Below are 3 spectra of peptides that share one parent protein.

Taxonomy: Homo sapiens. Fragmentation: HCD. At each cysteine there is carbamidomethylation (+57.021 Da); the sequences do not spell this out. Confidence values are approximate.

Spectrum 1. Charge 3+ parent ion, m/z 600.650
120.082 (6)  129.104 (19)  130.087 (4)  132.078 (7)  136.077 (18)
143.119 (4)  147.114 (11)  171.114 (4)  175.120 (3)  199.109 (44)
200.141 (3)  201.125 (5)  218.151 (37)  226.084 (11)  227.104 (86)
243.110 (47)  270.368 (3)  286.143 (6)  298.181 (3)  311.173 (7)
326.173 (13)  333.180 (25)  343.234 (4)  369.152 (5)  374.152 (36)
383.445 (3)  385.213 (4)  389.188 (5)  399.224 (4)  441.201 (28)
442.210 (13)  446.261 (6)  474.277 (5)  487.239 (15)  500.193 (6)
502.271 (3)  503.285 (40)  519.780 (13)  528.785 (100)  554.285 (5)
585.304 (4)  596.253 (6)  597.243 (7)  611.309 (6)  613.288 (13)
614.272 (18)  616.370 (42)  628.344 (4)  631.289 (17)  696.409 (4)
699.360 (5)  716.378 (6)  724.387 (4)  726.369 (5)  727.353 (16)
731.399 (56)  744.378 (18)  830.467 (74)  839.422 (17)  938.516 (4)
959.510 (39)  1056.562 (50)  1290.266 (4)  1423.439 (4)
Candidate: NQMLSGIPEVDLGIDAK
Confidence in the match: 99%
Peak identities: 528.79 y10++, 227.10 internal PE, 830.47 y8, 731.40 y7, 1056.56 y10, 243.11 b2, 199.11 internal PE-CO, 616.37 y6, 503.29 y5, 959.51 y9, 218.15 y2, 374.15 b3, 441.20 internal PEVD, 333.18 y3, 129.10 y1-H2O, 744.38 b7, 631.29 b6, 727.35 b7-NH3, 487.24 b4, 326.17 internal PEV, 519.78 y10-H2O++, 147.11 y1, 226.08 b2-NH3, 286.14 internal DLG, 611.31 internal PEVDLG, 716.38 a7, 446.26 y4, 389.19 internal MLSG, 201.13 y2-NH3, 554.29 internal PEVDL, 726.37 b7-H2O, 399.22 internal DLGI, 385.21 internal VDLG, 171.11 internal GI, 143.12 internal GI-CO, 130.09 y1-NH3, 200.14 y2-H2O

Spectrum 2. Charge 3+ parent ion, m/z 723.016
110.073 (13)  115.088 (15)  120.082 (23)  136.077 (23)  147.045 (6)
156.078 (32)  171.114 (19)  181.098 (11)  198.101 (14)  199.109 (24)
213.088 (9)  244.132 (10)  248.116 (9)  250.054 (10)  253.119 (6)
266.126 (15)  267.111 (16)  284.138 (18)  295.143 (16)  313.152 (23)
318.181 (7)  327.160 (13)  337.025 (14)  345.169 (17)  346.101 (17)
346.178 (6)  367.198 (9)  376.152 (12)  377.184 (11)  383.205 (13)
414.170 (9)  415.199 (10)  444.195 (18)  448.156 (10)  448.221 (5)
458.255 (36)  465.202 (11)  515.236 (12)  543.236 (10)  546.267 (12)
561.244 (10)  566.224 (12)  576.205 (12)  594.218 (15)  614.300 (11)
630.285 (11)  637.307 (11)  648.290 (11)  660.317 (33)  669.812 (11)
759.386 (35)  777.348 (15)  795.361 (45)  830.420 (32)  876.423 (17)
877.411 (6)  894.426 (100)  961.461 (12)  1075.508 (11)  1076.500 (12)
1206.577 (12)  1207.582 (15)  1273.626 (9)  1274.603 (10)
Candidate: KDSETSFVPTNMAVNYVQH
Confidence in the match: 99%
Peak identities: 894.43 b8, 795.36 b7, 759.39 y6, 660.32 y5, 156.08 y1, 830.42 y7, 199.11 internal PT, 120.08 imm(F), 136.08 imm(Y), 313.15 b3-H2O, 171.11 internal AV, 444.20 internal PTNM, 284.14 y2, 876.42 b8-H2O, 267.11 y2-NH3, 777.35 b7-H2O, 266.13 y2-H2O, 1207.58 b11 M+1, 110.07 imm(H), 383.21 y3, 961.46 y8, 546.27 y4, 515.24 internal PTNMA, 1206.58 b11, 648.29 b6, 614.30 internal PTNMAV, 377.18 internal VNY, 1075.51 y9, 465.20 internal ETSF, 637.31 y11++, 181.10 internal PT-H2O, 630.29 b6-H2O, 244.13 b2, 543.24 b5-H2O, 1273.63 y11, 877.41 b8-NH3, 448.22 internal AVNY

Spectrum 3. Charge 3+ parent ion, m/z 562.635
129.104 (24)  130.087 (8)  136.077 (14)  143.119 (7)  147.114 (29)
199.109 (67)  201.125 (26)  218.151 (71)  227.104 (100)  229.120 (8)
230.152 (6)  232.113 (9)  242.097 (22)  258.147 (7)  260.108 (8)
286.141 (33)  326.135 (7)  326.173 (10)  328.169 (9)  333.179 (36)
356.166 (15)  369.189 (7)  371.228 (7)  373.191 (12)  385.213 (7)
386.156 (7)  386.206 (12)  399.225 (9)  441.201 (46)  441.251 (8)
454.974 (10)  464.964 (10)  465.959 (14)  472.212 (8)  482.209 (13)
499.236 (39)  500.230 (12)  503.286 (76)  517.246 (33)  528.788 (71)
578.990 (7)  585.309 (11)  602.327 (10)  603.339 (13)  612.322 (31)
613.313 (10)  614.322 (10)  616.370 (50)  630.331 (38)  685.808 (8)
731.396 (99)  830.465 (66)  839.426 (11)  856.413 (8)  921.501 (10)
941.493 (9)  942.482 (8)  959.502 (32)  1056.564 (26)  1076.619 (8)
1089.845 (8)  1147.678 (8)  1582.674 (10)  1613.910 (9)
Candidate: QMLSGIPEVDLGIDAK
Confidence in the match: 99%
Peak identities: 227.10 internal PE, 731.40 y7, 503.29 y5, 218.15 y2, 528.79 y10++, 199.11 internal PE-CO, 830.47 y8, 616.37 y6, 441.20 internal PEVD, 499.24 b5-H2O, 630.33 b6, 333.18 y3, 517.25 b5, 286.14 internal DLG, 959.50 y9, 612.32 b6-H2O, 147.11 y1, 1056.56 y10, 201.13 y2-NH3, 129.10 y1-H2O, 242.10 b2-H2O, 356.17 b3-NH3, 373.19 b3, 326.17 internal PEV, 399.23 internal DLGI, 941.49 y9-H2O, 232.11 a2, 260.11 b2, 130.09 y1-NH3, 229.12 internal EV, 942.48 y9-NH3, 385.21 internal VDLG, 371.23 internal LSGI, 258.15 internal LSG

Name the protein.
Splicing factor C9orf78 (C9orf78, Q9NZ63).

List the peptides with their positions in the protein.
NQMLSGIPEVDLGIDAK (167-183), QMLSGIPEVDLGIDAK (168-183), KDSETSFVPTNMAVNYVQH (206-224).

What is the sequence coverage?
Coverage by residue: 36 of 289 (12%).